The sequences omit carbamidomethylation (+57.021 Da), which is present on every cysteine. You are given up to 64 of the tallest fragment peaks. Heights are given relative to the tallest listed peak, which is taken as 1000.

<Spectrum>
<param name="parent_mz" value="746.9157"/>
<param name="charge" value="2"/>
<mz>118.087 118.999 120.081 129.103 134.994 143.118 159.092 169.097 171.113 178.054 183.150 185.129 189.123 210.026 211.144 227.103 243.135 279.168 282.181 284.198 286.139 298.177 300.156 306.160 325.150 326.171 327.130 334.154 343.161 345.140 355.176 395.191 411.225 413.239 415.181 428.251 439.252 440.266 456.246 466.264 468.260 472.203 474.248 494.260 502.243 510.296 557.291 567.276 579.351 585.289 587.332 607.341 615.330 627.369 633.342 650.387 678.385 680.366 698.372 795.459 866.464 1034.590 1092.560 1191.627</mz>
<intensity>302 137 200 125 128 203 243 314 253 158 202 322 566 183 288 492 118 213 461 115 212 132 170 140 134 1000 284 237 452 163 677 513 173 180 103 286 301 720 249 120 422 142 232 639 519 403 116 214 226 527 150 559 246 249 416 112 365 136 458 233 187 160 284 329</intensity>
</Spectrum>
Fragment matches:
y1	118.087
y2-H2O	171.113
y2	189.123
internal IPA	282.181
y3-H2O	284.198
b3	286.139
internal GIE	300.156
b4-H2O	325.150
internal PEV	326.171
b4	343.161
internal PAPE	395.191
internal EIPA	411.225
internal LGIE	413.239
a5	428.251
internal PEVL	439.252
b5	456.246
internal PAPEV	494.260
internal PEVLA	510.296
a6	557.291
b6-H2O	567.276
b6	585.289
internal PAPEVL	607.341
y6	627.369
b7-H2O	680.366
b7	698.372
y8	795.459
b9	866.464
b11	1092.560
b12	1191.627
Likeliest peptide: GDLGIEIPAPEVLAV
How sure: confident
Next best: none in contention
Modifications: none
Elemental formula: C68H113N15O22
Explained intensity: 52%
From protein: Pyruvate kinase 1 (CDC19, P00549)
Specificity: one end was not made by the enzyme

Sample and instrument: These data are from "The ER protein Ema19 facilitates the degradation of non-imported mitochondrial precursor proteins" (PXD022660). Species listed for the study: Chlamydomonas reinhardtii and Saccharomyces cerevisiae. Recorded for this sample: material: cell lysate; medium: full medium with 2% glucose; extract: GFP-Trap co-immunoprecipitation, on-bead tryptic digest. Proteolysis was carried out with trypsin. The mass spectrometer used for acquisition was Q Exactive HF. These are deconvoluted peaks, so an ion of higher charge, the precursor included, can appear at its 1+ m/z.